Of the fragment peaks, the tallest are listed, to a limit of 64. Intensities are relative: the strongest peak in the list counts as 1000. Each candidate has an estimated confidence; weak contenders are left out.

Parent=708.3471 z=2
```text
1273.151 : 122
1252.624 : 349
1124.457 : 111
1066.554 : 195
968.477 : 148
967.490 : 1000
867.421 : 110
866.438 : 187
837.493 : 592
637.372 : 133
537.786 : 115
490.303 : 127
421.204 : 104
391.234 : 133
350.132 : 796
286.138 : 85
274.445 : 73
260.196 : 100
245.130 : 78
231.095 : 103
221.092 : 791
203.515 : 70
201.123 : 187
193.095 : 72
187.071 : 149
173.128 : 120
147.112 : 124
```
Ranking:
* YEGVVDMFQTVK (confidence 70%)
* YGEVVDMFQTVK (confidence 15%)
The order of two neighbouring residues is in doubt.
Annotation under the best match:
967.490 → y8+
350.132 → b3+
1252.624 → y11+
1066.554 → y9+
147.112 → y1+
286.138 → int. EGV

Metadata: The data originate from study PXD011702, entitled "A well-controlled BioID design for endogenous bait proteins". Sample organism: Homo sapiens. Conditions of this sample: strain: HCT116; material: cells; treatment: doxorubicin and biotin; dose: doxorubicin 1 µM; biotin 50 µM; time: 24 h; medium: McCoy's 5A with dialyzed FBS; extract: streptavidin enrichment of biotinylated proteins. Proteolysis: trypsin. What were the spectra measured on? Q Exactive. These are deconvoluted peaks, so an ion of higher charge, the precursor included, can appear at its 1+ m/z.